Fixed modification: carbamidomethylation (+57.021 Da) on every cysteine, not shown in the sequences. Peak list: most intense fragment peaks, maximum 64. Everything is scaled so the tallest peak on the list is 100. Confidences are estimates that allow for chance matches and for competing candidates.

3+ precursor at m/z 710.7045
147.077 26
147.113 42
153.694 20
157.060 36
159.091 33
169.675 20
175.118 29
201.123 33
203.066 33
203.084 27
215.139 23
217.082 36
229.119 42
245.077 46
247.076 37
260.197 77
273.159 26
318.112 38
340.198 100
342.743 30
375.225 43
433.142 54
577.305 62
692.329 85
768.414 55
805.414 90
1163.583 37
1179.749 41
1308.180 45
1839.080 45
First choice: SDLPNKLTVDELIDAMDLK, probability 0.90
Formula: C92H156N22O33S
Share of listed intensity explained: 48%
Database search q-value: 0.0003
Species: Madurella mycetomatis
Observed mass: 2129.092 Da
Residues the ladder does not order: S1-D2, L3-L12, A15-M16
Interpreted peaks: [(147.11, "y1"), (260.20, "y2"), (375.23, "y3"), (577.31, "y5"), (692.33, "y6"), (805.41, "y7"), (203.07, "b2"), (318.11, "int. DAM"), (340.20, "int. PNK"), (433.14, "int. DAMD")]

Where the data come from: The sample comes from Madurella mycetomatis. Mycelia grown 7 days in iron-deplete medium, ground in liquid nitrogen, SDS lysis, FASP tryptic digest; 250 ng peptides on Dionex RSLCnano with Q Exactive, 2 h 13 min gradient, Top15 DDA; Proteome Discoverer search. Sample details: strain: MM55; material: mycelia; treatment: iron limitation; time: 7 days; medium: iron-deplete yeast nitrogen base with glucose and glutamine, pH 6.5; extract: SDS lysate, FASP tryptic digest. Proteolysis was carried out with trypsin. Acquired on Q Exactive with HCD.